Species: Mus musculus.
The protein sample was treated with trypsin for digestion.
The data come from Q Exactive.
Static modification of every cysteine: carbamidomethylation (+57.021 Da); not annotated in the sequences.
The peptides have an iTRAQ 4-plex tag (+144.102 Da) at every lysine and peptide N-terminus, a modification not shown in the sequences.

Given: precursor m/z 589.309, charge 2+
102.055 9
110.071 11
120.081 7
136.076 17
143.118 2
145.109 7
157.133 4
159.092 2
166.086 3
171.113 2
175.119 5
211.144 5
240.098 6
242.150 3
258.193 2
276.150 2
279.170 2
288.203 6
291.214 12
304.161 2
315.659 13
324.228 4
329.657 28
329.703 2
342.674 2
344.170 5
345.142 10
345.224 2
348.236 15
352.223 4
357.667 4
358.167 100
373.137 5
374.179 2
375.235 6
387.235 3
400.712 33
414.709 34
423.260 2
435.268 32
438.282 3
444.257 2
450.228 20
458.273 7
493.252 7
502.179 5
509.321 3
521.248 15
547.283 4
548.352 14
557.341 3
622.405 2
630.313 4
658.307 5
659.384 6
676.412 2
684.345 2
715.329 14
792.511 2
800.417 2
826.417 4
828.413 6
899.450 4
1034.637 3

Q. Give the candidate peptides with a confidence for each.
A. DNFHGLAIF
Confidence in the match: 99%

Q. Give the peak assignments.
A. immonium H (110.071); immonium F (120.081); int(GL-CO) (143.118); cleaved tag (145.109); y1+ (166.086); int(GL) (171.113); int(GLA) (242.150); y2+ (279.170); b4++ (329.657); b5++ (358.167); b2+ (374.179); b6++ (414.709); b7++ (450.228); a3+ (493.252); b3+ (521.248); a4+ (630.313); b4+ (658.307); b5+ (715.329); a6+ (800.417); b6+ (828.413); b7+ (899.450)

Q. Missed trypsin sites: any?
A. Zero missed sites.

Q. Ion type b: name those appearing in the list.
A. b2, b3, b4, b5, b6 and b7.